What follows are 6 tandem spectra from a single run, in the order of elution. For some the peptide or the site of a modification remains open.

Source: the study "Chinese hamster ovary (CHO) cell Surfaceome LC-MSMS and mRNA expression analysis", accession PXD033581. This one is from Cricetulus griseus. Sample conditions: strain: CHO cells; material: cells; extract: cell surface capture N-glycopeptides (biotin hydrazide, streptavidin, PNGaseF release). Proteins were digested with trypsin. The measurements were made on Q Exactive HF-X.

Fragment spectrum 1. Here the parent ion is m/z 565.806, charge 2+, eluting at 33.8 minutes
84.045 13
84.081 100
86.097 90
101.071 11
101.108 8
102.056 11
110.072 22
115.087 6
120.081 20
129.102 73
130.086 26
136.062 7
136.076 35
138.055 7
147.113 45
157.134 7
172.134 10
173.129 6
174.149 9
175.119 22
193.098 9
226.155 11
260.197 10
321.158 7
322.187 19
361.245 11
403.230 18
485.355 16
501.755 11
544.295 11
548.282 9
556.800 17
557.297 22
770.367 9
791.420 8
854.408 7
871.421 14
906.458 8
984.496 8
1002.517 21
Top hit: KPNN[Deamidated]LSDTIK (prob. 80%); or KPN[Deamidated]NLSDTIK (prob. 10%)
Marked peaks (best match): 84.081 (imm(K-NH3)); 86.097 (imm(L/I)); 101.108 (a1); 129.102 (y1-H2O); 130.086 (y1-NH3); 147.113 (y1); 226.155 (b2); 260.197 (y2); 322.187 (b3-H2O); 361.245 (y3); 501.755 (y9 2+); 556.800 (prec-H2O 2+); 557.297 (prec-NH3 2+); 770.367 (b7); 791.420 (y7); 871.421 (b8); 984.496 (b9); 1002.517 (y9)

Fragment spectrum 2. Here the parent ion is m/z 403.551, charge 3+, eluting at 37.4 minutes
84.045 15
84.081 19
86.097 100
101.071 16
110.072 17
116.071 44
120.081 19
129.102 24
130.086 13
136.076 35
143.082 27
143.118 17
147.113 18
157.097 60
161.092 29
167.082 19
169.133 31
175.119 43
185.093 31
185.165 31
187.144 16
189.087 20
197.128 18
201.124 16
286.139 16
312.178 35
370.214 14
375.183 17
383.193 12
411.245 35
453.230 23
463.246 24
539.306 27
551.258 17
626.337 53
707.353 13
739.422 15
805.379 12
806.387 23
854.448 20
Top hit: SPVAN[Deamidated]LSQVHR (prob. 99%)
Chemical formula: C51H85N17O17
Intensity explained: 60%
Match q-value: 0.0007
Marked peaks: 84.045 (imm(Q-NH3)); 86.097 (imm(L/I)); 101.071 (imm(Q)); 110.072 (imm(H)); 157.097 (a2); 167.082 (b2-H2O); 169.133 (internal PV-CO); 175.119 (y1); 185.093 (b2); 197.128 (internal PV); 201.124 (internal LS); 286.139 (internal VAN[Deamidated]); 312.178 (y2); 370.214 (y6 2+); 383.193 (internal PVAN[Deamidated]); 411.245 (y3); 463.246 (y8 2+); 539.306 (y4); 626.337 (y5); 739.422 (y6); 854.448 (y7)

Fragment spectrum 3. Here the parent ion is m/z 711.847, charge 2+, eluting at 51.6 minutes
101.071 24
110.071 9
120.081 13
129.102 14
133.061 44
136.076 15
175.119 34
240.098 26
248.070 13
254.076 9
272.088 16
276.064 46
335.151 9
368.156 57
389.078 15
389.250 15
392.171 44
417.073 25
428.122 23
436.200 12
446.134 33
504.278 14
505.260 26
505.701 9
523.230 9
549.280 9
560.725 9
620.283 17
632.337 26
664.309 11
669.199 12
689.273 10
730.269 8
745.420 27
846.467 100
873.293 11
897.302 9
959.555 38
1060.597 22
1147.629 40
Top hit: NC[+58.0055]STITLQN[+0.9840]ITR (prob. 90%)
Marked peaks: 101.071 (imm(Q)); 175.119 (y1); 248.070 (a2); 276.064 (b2); 389.250 (y3); 446.134 (b4-H2O); 504.278 (y4); 632.337 (y5); 745.420 (y6); 846.467 (y7); 959.555 (y8); 1060.597 (y9); 1147.629 (y10)

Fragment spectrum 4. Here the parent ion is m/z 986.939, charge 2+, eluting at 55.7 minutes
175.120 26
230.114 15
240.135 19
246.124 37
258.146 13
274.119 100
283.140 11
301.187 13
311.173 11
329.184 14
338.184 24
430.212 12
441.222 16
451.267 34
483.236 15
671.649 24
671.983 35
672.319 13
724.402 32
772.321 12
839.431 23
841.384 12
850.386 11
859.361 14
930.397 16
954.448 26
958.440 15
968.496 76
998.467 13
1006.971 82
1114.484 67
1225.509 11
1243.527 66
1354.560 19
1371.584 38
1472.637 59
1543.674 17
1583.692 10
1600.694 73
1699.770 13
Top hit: SWVGATQEC[+58.0055]NDSSVLYR (prob. 90%)
Marked peaks: 175.120 (y1); 230.114 (internal TQ); 246.124 (a2); 274.119 (b2); 329.184 (internal VGAT); 338.184 (y2); 430.212 (b4); 451.267 (y3); 483.236 (b5-H2O); 724.402 (y6); 839.431 (y7); 841.384 (b8-H2O); 850.386 (y15 2+); 1114.484 (y9); 1225.509 (y10-H2O); 1243.527 (y10); 1354.560 (y11-NH3); 1371.584 (y11); 1472.637 (y12); 1543.674 (y13); 1600.694 (y14); 1699.770 (y15)

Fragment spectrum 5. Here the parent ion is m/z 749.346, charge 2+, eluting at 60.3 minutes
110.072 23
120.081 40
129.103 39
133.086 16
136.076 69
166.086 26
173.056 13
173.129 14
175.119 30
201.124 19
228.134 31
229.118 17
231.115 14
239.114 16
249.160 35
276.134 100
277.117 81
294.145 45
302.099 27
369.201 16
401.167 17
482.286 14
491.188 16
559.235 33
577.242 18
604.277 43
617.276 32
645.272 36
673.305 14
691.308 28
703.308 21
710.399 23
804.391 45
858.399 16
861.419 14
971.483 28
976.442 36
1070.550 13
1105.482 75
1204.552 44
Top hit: KC[+58.0055]SNISIGDEVQF (prob. 90%)
Protein match: Integrin beta (Itgb1, G3HZ55)
Residues: 414-426
Protein's organism: Cricetulus griseus
Marked peaks: 120.081 (imm(F)); 166.086 (y1); 173.056 (internal GD); 173.129 (internal IS-CO); 201.124 (internal IS); 228.134 (internal NI); 229.118 (internal EV); 276.134 (y2-H2O); 277.117 (y2-NH3); 294.145 (y2); 302.099 (internal GDE); 401.167 (internal GDEV); 491.188 (b4); 604.277 (b5); 691.308 (b6); 804.391 (b7); 861.419 (b8); 976.442 (b9); 1105.482 (b10); 1204.552 (b11)

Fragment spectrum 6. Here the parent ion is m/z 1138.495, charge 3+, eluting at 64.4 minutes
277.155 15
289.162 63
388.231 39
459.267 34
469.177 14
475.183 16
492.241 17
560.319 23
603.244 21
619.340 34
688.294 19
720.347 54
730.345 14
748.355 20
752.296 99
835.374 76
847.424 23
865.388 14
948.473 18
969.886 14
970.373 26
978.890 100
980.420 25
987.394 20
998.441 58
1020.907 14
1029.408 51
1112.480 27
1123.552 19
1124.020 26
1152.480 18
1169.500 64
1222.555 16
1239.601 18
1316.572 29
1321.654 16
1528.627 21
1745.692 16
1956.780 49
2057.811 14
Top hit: IYN[+0.9840]TPSASYLEVTPDSENDFGNYNC[+58.0055]TAVNR (prob. 65%); or IYNTPSASYLEVTPDSENDFGNYNC[+58.0055]TAVNR isolated at M+1 (prob. 15%); or IYNTPSASYLEVTPDSEN[+0.9840]DFGNYNC[+58.0055]TAVNR (prob. 5%)
Marked peaks (best match): 277.155 (b2); 289.162 (y2); 388.231 (y3); 459.267 (y4); 560.319 (y5); 730.345 (b7-H2O); 748.355 (b7); 978.890 (y17-NH3 2+); 987.394 (y17 2+); 998.441 (b9); 1029.408 (y18-NH3 2+); 1112.480 (y9); 1152.480 (y10-NH3); 1169.500 (y10); 1222.555 (b11-H2O); 1316.572 (y11); 1528.627 (y13-NH3); 1956.780 (y17-NH3); 2057.811 (y18-NH3)